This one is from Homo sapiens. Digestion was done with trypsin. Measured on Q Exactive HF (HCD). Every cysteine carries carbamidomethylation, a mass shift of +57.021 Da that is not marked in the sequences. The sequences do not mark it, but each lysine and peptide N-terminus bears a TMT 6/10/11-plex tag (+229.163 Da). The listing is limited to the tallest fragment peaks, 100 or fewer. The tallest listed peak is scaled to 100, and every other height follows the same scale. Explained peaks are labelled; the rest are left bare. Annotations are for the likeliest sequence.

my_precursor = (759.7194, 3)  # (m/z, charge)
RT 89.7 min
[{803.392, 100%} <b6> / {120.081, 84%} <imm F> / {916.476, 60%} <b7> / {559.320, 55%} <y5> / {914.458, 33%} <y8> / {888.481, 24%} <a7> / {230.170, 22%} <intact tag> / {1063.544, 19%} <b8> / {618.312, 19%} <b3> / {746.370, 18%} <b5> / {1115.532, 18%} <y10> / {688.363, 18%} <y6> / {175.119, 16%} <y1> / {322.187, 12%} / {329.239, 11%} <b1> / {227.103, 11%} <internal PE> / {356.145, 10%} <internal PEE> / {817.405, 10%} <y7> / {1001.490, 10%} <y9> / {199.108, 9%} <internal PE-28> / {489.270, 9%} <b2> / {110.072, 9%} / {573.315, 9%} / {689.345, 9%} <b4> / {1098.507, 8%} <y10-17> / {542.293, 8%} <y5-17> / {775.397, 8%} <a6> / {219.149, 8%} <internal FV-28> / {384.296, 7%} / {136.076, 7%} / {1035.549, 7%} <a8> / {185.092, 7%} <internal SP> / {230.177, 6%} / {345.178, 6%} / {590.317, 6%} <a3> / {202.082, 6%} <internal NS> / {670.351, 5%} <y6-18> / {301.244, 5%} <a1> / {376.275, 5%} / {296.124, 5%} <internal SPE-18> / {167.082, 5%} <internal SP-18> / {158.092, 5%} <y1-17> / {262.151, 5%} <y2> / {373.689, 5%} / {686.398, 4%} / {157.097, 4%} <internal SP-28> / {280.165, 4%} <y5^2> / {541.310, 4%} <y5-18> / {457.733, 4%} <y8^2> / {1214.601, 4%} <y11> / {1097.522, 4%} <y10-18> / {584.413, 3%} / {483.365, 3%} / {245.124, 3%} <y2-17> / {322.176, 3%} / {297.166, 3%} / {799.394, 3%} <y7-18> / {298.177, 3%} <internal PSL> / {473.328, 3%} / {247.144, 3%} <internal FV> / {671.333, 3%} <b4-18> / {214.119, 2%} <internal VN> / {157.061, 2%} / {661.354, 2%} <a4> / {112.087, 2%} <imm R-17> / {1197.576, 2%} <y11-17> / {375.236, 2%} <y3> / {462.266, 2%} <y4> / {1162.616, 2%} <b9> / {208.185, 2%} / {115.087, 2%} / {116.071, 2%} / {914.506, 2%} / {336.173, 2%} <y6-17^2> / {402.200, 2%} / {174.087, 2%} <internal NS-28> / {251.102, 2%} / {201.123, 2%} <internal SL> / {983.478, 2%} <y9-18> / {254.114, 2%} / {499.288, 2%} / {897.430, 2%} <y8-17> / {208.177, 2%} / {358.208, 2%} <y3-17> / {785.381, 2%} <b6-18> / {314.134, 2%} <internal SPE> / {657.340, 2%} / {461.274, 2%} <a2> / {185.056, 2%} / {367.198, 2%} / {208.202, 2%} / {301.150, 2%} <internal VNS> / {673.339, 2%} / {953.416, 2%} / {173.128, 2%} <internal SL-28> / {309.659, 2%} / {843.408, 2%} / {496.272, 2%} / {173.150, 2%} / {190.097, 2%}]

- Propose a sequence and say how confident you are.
  - VCEAGGLFVNSPEEPSLSR [0.99]

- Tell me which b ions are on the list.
  b1, b2, b3, b4, b5, b6, b7, b8 and b9.

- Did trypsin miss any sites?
  It has none.